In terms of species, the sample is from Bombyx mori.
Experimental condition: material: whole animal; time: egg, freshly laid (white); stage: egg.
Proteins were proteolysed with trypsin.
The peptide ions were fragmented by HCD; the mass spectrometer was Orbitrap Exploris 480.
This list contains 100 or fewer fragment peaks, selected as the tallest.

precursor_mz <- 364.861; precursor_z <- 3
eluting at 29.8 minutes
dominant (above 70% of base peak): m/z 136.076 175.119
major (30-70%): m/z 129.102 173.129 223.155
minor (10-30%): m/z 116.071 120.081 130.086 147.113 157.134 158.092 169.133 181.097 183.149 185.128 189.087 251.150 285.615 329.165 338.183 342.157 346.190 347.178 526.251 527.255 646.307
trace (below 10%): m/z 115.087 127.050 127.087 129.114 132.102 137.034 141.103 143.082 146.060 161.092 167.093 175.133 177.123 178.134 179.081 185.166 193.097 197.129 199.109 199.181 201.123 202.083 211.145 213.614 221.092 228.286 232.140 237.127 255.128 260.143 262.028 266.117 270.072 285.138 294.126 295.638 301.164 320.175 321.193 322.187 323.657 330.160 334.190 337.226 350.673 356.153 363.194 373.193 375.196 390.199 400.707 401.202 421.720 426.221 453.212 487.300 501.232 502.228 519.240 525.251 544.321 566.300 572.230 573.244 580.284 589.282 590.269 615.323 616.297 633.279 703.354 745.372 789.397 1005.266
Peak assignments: 175.119 is y1 | 232.140 is y2 | 426.221 is y3 | 213.614 is y3^2 | 589.282 is y4 | 646.307 is y5 | 323.657 is y5^2 | 745.372 is y6 | 373.193 is y6^2 | 421.720 is y7^2 | 251.150 is b2 | 158.092 is y1-NH3 | 223.155 is a2 | 129.114 is imm R | 136.076 is imm Y
Candidates, best first:
#1 HLPVGYH[+57.0215]GR 90%
Mods: carbamidomethylation on H7; Bonds covered: 7 of 8; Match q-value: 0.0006; Protein's organism: Bombyx mori